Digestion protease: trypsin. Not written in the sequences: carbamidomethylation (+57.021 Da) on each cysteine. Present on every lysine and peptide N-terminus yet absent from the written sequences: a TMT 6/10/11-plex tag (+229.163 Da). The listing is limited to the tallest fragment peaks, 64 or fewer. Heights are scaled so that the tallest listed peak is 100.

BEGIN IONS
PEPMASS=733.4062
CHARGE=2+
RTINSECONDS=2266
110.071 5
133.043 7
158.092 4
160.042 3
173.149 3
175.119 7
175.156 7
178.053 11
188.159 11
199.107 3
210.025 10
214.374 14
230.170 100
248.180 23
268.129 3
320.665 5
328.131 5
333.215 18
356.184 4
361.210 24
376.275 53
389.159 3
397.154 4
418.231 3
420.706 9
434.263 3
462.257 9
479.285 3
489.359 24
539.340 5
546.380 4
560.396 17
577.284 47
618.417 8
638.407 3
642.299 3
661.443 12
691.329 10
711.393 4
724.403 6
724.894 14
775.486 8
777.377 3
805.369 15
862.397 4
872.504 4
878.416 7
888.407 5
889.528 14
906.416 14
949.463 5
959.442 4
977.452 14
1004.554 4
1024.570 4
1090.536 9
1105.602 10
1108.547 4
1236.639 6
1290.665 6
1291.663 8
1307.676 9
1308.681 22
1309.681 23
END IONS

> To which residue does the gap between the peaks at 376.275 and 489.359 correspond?
The residue mass of leucine or isoleucine (L/I) is 113.084, which matches the gap of 113.084.

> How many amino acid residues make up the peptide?
Its length is 9 residues.

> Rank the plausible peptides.
MTDNNTALK
How sure: 0.99

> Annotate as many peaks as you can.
{"y(1)": 376.275, "y(2)": 489.359, "y(3)": 560.396, "y(4)": 661.443, "y(5)": 775.486, "y(6)": 889.528, "y(7)": 1004.554, "y(8)": 1105.602, "b(1)": 361.210, "b(2)": 462.257, "b(3)": 577.284, "b(4)": 691.329, "b(5)": 805.369, "b(6)": 906.416, "b(7)": 977.452, "b(8)": 1090.536, "y(6)-NH3": 872.504, "b(6)-H2O": 888.407, "b(7)-H2O": 959.442, "a(1)": 333.215, "a(2)": 434.263, "a(5)": 777.377, "a(6)": 878.416, "a(7)": 949.463, "precursor-H2O 2+": 724.403, "precursor-NH3 2+": 724.894, "tag ion": 230.170}

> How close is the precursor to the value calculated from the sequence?
Using the theoretical m/z of 733.4079, one obtains an error of -2.3 ppm.

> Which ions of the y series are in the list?
y1, y2, y3, y4, y5, y6, y7 and y8.

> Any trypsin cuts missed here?
No missed sites.

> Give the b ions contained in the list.
b1, b2, b3, b4, b5, b6, b7 and b8.